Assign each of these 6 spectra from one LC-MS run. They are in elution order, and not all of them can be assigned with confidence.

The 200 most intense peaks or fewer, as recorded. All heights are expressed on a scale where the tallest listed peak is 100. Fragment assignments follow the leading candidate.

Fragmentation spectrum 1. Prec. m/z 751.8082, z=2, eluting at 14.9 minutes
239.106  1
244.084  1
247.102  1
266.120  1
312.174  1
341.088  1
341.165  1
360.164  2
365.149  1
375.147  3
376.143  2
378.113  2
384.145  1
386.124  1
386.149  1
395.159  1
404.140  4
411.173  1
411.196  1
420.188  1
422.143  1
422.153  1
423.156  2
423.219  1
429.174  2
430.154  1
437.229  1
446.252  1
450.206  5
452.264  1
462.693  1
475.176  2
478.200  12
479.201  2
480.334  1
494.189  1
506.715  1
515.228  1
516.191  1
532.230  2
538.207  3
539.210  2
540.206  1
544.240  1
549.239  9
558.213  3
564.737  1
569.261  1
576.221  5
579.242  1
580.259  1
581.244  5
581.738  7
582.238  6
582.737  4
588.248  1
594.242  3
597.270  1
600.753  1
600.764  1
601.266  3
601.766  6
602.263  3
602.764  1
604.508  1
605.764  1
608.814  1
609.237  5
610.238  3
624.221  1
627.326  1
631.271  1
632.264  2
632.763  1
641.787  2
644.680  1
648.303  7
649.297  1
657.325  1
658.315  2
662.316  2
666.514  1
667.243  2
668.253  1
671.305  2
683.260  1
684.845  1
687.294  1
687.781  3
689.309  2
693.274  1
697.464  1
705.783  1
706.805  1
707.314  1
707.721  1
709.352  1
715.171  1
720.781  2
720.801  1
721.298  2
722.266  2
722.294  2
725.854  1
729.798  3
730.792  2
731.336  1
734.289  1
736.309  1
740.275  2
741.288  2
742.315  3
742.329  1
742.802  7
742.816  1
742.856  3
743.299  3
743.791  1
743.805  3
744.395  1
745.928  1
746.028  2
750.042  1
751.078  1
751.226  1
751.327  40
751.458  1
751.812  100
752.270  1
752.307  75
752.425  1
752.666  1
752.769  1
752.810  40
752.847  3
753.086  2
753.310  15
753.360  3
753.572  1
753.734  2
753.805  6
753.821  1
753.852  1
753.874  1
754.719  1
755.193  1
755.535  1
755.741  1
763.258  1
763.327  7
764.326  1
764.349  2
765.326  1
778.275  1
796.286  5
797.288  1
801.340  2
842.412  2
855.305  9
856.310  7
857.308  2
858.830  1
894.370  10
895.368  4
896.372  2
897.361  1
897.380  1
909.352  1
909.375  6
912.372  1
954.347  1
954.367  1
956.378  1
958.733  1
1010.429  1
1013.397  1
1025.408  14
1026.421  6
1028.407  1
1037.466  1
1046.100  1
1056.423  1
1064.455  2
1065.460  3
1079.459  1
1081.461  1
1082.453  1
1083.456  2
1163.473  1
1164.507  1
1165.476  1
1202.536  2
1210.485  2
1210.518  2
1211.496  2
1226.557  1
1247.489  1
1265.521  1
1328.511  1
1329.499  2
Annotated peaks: int MMD 378.113, a4 450.206, b4 478.200, b4 M+1 479.201, y4 549.239, a5 581.244, y9(2+) 581.738, y9(2+) M+1 582.238, y9(2+) M+2 582.737, b5 609.237, b5 M+1 610.238, y5-NH3 631.271, y10(2+) 632.264, y10(2+) M+1 632.763, y5 648.303, y11(2+) 687.781, b6-H2O 722.266, b6 740.275, precursor-H2O(2+) 742.802, precursor-H2O(2+) M+1 743.299, precursor-H2O(2+) M+2 743.805, y6 763.327, y6 M+1 764.326, y6 M+2 765.326, b7 855.305, b7 M+1 856.310, b7 M+2 857.308, y7 894.370, y7 M+1 895.368, y7 M+2 896.372, y7 M+3 897.380, b8 954.367, y8 1025.408, b11 1328.511
Possible peptides:
1. QQ(-nh3)THMMDVMQDR [0.60]
2. Q(-nh3)QTHMMDVMQDR [0.10]

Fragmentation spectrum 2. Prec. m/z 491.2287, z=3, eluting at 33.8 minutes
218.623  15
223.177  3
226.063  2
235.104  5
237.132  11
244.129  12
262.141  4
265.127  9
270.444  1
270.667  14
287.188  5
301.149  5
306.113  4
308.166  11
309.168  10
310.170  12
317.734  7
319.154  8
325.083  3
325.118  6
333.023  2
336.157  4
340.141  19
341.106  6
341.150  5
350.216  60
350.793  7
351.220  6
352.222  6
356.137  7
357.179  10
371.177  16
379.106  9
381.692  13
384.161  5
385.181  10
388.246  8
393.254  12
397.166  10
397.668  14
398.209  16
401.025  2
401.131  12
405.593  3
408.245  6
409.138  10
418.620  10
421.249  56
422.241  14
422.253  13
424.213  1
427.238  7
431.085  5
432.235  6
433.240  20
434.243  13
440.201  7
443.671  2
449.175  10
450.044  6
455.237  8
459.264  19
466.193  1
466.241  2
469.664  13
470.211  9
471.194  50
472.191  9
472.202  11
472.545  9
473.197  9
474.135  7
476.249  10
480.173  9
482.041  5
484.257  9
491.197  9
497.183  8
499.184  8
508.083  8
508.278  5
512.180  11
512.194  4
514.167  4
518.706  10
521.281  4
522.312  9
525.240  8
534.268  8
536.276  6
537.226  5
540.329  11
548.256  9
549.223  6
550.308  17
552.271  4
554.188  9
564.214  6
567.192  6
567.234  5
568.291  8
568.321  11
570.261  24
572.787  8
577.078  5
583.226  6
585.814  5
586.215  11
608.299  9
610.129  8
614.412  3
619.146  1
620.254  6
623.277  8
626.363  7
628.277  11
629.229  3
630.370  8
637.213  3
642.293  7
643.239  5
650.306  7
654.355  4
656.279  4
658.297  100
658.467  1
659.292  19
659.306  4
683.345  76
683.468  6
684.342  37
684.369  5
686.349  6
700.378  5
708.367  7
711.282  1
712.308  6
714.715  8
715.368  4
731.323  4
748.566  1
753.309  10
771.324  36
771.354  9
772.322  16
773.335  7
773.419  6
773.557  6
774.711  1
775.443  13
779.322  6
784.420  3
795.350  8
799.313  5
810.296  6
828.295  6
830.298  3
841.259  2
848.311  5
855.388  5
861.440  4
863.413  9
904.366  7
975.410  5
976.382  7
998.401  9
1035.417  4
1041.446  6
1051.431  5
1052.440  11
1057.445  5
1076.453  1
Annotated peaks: y2-H2O 244.129, y2 262.141, y3-H2O 301.149, y3 319.154, b3 350.216, b3 M+1 351.220, a4 393.254, int ED(-h2o)LG 397.166, b4 421.249, b4 M+1 422.253, y4 432.235, int VHAF 455.237, int HAFD 471.194, int HAFD M+1 472.202, b5-H2O 550.308, b5 568.321, y6 658.297, y6 M+1 659.306, b6 683.345, b6 M+1 684.342, y7-H2O 771.324, y7-H2O M+1 772.322, y8 904.366, y9 1051.431
Possible peptides:
1. IVHAFDMED(-h2o)LGDK [0.40]
2. IVHAFDME(-h2o)DLGDK [0.35]
3. IVHAFDMEDLGD(-h2o)K [0.10]

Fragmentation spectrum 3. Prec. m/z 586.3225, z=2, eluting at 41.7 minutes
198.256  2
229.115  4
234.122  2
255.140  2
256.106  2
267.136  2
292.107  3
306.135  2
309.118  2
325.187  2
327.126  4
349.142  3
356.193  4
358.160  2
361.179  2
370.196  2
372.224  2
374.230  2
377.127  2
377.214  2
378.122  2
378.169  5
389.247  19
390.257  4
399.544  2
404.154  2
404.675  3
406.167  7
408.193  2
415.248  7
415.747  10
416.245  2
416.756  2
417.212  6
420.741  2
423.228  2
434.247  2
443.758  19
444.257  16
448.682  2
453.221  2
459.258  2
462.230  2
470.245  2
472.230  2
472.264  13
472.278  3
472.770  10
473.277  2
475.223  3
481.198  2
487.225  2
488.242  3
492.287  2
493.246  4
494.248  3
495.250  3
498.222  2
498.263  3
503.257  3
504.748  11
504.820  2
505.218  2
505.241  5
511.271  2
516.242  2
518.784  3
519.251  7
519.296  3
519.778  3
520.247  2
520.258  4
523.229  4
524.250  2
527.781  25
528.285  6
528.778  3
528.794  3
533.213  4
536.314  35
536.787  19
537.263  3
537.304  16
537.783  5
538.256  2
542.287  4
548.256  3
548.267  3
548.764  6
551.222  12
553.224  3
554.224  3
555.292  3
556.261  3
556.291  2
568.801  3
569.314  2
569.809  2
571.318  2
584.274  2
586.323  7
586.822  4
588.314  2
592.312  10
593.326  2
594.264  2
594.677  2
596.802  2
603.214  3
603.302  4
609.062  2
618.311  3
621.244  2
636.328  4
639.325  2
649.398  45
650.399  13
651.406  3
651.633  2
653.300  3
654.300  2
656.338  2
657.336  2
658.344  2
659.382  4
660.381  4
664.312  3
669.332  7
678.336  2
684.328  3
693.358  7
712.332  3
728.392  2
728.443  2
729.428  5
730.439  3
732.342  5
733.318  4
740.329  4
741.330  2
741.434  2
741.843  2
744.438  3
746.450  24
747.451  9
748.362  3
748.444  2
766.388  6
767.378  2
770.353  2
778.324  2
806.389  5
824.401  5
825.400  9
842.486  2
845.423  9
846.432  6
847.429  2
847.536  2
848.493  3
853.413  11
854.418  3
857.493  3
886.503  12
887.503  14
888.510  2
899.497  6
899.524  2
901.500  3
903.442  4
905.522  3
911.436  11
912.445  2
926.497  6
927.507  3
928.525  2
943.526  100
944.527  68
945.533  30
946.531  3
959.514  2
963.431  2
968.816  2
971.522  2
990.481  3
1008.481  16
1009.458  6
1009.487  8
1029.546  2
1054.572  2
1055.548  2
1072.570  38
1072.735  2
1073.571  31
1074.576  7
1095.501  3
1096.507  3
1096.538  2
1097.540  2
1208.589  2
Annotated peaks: b2 229.115, int EGGT(-h2o) 327.126, y3-NH3 372.224, y3 389.247, y7(2+) 415.248, y8(2+) 443.758, y8(2+) M+1 444.257, int PLFT 459.258, y9(2+) 472.264, y9(2+) M+1 472.770, b6-H2O 505.241, y10-H2O(2+) 527.781, y10-H2O(2+) M+1 528.285, y4 536.314, y10(2+) 536.787, precursor(2+) 586.323, precursor(2+) M+1 586.822, b7-H2O 618.311, b7 636.328, y5 649.398, y5 M+1 650.399, y5 M+2 651.406, y6-H2O 728.443, y6-NH3 729.428, y6 746.450, y6 M+1 747.451, y8 886.503, y8 M+1 887.503, y8 M+2 888.510, y9-NH3 926.497, y9-NH3 M+1 927.507, y9 943.526, y9 M+1 944.527, y9 M+2 945.533, y9 M+3 946.531, y10-NH3 1055.548, y10 1072.570, y10 M+1 1073.571, y10 M+2 1074.576
Possible peptides:
1. VEGGT(-h2o)PLFTLR [0.90]

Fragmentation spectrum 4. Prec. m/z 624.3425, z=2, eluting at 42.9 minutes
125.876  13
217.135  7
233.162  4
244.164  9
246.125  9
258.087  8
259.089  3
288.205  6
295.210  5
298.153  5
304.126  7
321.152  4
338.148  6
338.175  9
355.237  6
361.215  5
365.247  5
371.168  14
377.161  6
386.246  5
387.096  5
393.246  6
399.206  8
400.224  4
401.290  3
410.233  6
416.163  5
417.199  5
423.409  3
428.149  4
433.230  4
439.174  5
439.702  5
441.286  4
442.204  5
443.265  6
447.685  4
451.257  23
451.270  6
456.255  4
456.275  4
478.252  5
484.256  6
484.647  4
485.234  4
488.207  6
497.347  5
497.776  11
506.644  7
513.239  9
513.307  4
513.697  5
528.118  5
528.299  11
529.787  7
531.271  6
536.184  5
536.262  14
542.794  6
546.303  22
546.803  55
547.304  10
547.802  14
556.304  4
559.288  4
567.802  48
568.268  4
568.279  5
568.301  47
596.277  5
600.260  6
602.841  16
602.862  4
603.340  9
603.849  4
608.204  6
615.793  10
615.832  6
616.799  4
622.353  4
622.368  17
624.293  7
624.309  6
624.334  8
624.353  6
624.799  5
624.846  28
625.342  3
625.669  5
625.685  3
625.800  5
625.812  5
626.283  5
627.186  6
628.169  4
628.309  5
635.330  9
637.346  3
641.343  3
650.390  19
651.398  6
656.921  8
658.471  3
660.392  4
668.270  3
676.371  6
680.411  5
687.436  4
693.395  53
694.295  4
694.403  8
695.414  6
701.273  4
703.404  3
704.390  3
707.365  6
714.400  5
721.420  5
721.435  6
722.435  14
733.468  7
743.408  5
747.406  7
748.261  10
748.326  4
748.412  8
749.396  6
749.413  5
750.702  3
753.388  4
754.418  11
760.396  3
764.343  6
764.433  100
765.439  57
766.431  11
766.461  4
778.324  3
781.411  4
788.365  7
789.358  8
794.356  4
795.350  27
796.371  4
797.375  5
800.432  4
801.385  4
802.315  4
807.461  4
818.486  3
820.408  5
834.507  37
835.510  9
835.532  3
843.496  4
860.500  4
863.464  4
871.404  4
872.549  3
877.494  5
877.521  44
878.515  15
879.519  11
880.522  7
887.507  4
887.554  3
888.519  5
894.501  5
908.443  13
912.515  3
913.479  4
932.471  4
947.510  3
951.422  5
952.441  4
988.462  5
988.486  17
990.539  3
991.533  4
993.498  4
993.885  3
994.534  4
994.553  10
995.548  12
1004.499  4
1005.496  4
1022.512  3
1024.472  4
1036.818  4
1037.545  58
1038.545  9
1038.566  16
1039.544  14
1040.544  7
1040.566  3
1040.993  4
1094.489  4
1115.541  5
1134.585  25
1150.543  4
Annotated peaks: y2-NH3 321.152, y2 338.175, b3 371.168, int PC(cam)IA 442.204, y3 451.270, b4 484.256, y9-NH3(2+) 559.288, y9(2+) 567.802, y9(2+) M+1 568.301, precursor-NH3(2+) 615.832, y4 622.368, y5-NH3 676.371, y5 693.395, y5 M+1 694.403, y6-NH3 747.406, y6 764.433, y6 M+1 765.439, y7-NH3 860.500, y7 877.521, y8 1037.545, y8 M+1 1038.545, y9 1134.585
Possible peptides:
1. LPC(cam)IAAK(carb)IYR [0.90]

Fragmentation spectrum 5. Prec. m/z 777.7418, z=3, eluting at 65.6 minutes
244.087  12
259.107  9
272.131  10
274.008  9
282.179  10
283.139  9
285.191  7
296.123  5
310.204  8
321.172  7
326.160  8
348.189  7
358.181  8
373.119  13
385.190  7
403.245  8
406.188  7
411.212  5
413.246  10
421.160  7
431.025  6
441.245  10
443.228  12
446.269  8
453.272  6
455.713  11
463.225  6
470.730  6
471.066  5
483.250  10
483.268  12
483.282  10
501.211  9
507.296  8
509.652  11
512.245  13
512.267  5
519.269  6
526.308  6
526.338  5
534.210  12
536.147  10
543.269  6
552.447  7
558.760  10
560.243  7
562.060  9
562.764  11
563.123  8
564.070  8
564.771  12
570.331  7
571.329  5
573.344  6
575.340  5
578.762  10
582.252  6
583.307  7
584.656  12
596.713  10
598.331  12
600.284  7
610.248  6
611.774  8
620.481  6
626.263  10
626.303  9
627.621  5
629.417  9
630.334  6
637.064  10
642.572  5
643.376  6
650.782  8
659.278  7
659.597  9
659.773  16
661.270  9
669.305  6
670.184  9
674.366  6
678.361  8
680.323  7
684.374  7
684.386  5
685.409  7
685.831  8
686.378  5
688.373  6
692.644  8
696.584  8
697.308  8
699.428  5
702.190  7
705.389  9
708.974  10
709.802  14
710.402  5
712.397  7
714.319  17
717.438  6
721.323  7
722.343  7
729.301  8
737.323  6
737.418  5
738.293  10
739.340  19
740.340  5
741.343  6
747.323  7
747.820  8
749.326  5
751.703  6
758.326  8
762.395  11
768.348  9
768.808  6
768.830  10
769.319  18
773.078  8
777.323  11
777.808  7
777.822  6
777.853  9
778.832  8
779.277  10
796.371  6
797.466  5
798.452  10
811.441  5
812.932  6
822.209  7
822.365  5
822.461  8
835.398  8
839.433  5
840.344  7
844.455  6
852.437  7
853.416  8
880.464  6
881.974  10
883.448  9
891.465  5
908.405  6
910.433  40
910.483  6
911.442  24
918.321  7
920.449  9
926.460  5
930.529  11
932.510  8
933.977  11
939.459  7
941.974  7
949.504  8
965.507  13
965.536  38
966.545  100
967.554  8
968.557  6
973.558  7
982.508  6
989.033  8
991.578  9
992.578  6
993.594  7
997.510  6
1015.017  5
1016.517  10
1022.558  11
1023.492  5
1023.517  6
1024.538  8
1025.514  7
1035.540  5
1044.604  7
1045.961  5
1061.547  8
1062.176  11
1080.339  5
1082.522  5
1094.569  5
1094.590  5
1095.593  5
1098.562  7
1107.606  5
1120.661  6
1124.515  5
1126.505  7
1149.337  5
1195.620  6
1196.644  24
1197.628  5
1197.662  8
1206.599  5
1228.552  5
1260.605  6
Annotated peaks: y2-NH3 272.131, b2 285.191, b7(2+) 406.188, y9(2+) 483.282, b9(2+) 512.267, y5 570.331, y5 M+1 571.329, y11(2+) 598.331, y6 684.374, b6-NH3 697.308, b6 714.319, y7 797.466, b8 910.433, b8 M+1 911.442, y9 965.536, y19-H2O(2+) 1015.017, b9 1023.517, y10 1094.590, y10 M+1 1095.593, y11 1195.620
Possible peptides:
1. (carb)-LKPC(cam)DGPVLITEPALNPLANR [0.20]
2. LK(carb)PC(cam)DGPVLITEPALNPLANR [0.15]

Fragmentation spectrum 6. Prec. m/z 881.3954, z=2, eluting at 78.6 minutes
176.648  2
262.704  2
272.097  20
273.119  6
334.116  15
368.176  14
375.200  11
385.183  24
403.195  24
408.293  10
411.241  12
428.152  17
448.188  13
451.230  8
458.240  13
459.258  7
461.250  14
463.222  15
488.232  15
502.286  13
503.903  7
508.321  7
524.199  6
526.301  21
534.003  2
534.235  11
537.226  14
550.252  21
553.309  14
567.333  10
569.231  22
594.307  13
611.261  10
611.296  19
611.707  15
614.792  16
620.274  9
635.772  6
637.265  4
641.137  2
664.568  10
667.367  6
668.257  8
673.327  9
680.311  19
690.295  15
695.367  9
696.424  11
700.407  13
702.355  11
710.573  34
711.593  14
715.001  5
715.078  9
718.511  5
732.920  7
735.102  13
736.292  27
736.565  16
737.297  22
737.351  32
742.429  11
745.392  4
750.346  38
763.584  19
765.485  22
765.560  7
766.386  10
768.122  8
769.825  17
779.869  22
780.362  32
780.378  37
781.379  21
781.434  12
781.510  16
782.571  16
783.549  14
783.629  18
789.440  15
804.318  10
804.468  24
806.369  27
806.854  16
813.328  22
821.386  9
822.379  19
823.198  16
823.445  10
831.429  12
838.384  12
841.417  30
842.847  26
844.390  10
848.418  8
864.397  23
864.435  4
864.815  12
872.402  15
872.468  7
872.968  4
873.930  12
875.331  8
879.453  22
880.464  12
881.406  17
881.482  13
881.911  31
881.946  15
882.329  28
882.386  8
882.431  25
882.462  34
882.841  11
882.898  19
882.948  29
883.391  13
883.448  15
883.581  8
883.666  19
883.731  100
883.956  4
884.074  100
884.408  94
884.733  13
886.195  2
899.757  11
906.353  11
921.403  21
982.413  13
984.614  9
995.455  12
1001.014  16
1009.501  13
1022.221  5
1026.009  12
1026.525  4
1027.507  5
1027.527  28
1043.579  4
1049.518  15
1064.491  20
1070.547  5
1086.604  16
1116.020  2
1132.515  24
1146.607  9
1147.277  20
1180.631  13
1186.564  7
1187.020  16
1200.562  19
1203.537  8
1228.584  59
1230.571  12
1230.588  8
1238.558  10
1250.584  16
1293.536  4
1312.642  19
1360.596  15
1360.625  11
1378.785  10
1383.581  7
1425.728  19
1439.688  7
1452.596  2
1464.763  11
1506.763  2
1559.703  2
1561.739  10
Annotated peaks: a4 375.200, b4-H2O 385.183, b4 403.195, y3 451.230, b5 534.235, y10(2+) 614.792, y11(2+) 680.311, b7 736.292, b7 M+1 737.297, y13(2+) 780.362, y6 780.378, y6 M+1 781.379, precursor-H2O(2+) 872.402, y7 879.453, y7 M+1 880.464, precursor(2+) 881.406, precursor(2+) M+1 881.911, b9 982.413, y8-NH3 1009.501, y8 1026.525, y10 1228.584, y13 1559.703
Possible peptides:
1. AMSIMN(deam)SFVTDIFER [0.35]

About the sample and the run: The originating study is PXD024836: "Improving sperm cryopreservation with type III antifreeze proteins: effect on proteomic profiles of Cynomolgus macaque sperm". Sample conditions: organism: Macaca fascicularis; material: sperm. Proteolysis was carried out with trypsin. Tandem mass spectra were obtained on timsTOF Pro.